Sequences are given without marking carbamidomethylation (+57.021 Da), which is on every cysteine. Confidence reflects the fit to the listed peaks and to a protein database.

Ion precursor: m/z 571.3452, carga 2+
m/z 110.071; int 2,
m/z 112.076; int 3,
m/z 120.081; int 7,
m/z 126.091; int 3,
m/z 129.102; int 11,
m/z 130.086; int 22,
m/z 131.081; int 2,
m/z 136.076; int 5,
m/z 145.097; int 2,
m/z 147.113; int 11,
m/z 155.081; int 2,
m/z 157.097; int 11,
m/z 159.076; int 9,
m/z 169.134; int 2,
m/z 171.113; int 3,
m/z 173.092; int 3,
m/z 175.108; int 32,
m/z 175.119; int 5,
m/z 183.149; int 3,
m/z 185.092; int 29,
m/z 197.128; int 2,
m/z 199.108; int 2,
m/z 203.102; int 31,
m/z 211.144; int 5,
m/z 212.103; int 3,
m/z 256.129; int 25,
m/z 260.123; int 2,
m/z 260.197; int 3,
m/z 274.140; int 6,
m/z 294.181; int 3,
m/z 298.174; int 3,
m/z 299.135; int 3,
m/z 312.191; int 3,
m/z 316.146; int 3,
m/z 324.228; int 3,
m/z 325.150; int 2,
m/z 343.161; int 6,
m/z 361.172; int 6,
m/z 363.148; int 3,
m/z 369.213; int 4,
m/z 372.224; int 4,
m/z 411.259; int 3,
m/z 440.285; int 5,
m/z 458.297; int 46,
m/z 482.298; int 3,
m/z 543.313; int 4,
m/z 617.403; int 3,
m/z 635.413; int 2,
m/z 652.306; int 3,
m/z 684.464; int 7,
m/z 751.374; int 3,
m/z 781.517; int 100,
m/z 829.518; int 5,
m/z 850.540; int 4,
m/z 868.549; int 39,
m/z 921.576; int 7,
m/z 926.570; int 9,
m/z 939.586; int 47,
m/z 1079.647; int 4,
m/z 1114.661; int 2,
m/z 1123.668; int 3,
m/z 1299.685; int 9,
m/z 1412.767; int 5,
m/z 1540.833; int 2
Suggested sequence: TTASPLLPTIK
Posterior probability: 99%
Could also be: nothing close
Modified residues: none
Chemical formula: C52H92N12O16
Share of listed intensity explained: 81%
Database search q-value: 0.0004
Peaks accounted for:
147.113,y1
260.197,y2
458.297,y4
684.464,y6
781.517,y7
868.549,y8
939.586,y9
203.102,b2
274.140,b3
361.172,b4
129.102,y1-H2O
130.086,y1-NH3
440.285,y4-H2O
850.540,y8-H2O
921.576,y9-H2O
185.092,b2-H2O
256.129,b3-H2O
343.161,b4-H2O
175.108,a2
131.081,internal-AS-CO
145.097,internal-TA-CO
155.081,internal-TA-H2O
159.076,internal-AS
171.113,internal-PT-CO
173.092,internal-TA
183.149,internal-PL-CO
199.108,internal-PT
211.144,internal-PL
260.123,internal-TAS
294.181,internal-LPT-H2O
298.174,internal-SPL
312.191,internal-LPT
324.228,internal-PLL
369.213,internal-ASPL
411.259,internal-SPLL
635.413,internal-PLLPTI

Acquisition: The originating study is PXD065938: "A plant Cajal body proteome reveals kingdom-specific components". Origin (species): Nicotiana benthamiana. Experimental condition: material: leaf nuclear fractions and isolated Cajal bodies; extract: fluorescence-activated sorted nuclei and particles, crosslink reversed; method: label-free, Orbitrap Exploris 480, top20 HCD; pooled peak list. The digest was prepared with trypsin. Fragments with a clear isotope pattern were recalculated as singly charged ions.